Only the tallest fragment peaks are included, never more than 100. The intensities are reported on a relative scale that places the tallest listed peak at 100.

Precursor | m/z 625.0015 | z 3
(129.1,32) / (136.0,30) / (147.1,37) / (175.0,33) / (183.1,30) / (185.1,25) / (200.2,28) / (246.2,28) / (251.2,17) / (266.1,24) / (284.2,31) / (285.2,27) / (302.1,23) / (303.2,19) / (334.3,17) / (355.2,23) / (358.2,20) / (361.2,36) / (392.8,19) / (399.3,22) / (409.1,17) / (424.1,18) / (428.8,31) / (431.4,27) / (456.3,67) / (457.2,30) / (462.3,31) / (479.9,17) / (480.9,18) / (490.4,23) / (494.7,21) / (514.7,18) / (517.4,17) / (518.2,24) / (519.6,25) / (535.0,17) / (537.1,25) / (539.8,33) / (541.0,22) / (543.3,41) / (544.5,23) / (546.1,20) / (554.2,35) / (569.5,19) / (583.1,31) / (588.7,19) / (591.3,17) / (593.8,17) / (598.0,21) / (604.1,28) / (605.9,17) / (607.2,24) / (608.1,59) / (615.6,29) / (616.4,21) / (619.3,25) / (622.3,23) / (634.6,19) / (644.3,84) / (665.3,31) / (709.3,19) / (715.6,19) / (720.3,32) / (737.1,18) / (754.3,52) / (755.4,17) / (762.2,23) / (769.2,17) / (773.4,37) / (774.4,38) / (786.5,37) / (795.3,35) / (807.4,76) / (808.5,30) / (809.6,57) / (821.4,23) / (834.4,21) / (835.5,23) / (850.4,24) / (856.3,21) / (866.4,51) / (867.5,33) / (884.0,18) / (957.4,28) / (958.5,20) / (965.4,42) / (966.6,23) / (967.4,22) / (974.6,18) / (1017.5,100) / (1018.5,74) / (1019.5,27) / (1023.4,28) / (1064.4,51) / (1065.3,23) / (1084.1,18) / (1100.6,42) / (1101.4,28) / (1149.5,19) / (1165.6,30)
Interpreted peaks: y1+ +K = 147.1, y2+ +V = 246.2, y4+ +PI = 456.3, y5+ +S = 543.3, y6+ +T = 644.3, y7+ +Y = 807.4, y9+ +PL = 1017.5, y10++ +M(+15.99) = 583.1, y15++ = 850.4, b2+ +SS = 175.0, b7+ = 709.3, b7++ = 355.2, b8+ +M(+15.99) = 856.3, b8++ = 428.8, y1-H2O+ = 129.1, b6-H2O+ = 554.2, imm Y = 136.0, y7+ isotope = 808.5, y9+ isotope = 1018.5
Peptide call: SSQGVLHM(+15.99)PLYTSPIVK
P(correct): 0.99
Other contenders: none close
Molecular formula: C84H137N21O25S
Explained intensity: 28%
Bond coverage: 9 of 16
Residues whose order the peaks leave open: Q3-H7, P9-L10, P14-I15

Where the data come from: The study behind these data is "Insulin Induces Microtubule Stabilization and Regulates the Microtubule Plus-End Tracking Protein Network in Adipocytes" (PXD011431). The study's record names Rattus norvegicus and Mus musculus. Fragment tolerance: 0.5 m/z.